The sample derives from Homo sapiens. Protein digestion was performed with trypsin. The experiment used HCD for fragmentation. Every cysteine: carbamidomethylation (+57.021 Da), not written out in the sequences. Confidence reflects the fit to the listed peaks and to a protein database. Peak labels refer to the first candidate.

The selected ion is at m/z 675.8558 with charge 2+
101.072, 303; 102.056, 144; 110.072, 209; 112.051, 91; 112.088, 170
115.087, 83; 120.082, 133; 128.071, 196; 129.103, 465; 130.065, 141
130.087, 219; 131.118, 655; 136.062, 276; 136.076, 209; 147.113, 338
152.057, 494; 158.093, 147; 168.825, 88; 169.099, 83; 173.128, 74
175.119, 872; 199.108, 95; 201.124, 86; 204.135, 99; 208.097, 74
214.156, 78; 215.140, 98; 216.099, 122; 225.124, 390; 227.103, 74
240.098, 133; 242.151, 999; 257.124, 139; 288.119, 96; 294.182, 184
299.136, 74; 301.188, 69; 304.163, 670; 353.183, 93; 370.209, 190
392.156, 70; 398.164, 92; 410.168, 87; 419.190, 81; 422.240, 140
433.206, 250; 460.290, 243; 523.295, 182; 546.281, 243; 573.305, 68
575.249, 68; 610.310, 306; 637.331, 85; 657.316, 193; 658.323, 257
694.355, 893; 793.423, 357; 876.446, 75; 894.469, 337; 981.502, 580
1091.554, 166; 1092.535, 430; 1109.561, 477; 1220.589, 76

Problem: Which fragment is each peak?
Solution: immonium Q = 101.07 | immonium F = 120.08 | y1-H2O = 129.10 | y1-NH3 = 130.09 | y1 = 147.11 | TV-CO internal = 173.13 | TV internal = 201.12 | a2 = 214.16 | QS internal = 216.10 | b2-NH3 = 225.12 | b2 = 242.15 | QQ internal = 257.12 | y2 = 294.18 | b3-NH3 = 353.18 | b3 = 370.21 | y4 = 422.24 | y11-H2O²⁺ = 546.28 | y12-H2O²⁺ = 610.31 | y6 = 637.33 | y7 = 694.36 | y8 = 793.42 | y9 = 894.47 | y10 = 981.50 | y11-H2O = 1091.55 | y11-NH3 = 1092.54 | y11 = 1109.56 | y12-NH3 = 1220.59

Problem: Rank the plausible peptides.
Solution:
1) IQQSTVGNTGAFK (99%)

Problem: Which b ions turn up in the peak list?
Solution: b2 and b3.

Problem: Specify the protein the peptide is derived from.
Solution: Phosphatidylinositol 4,5-bisphosphate 3-kinase catalytic subunit gamma isoform (PIK3CG, P48736), residues 891 to 903.

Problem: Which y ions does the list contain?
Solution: y1, y2, y4, y6, y7, y8, y9, y10 and y11.

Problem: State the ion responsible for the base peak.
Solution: Identity of m/z 242.151: b2 - the first 2 residues (IQ), charge 1+.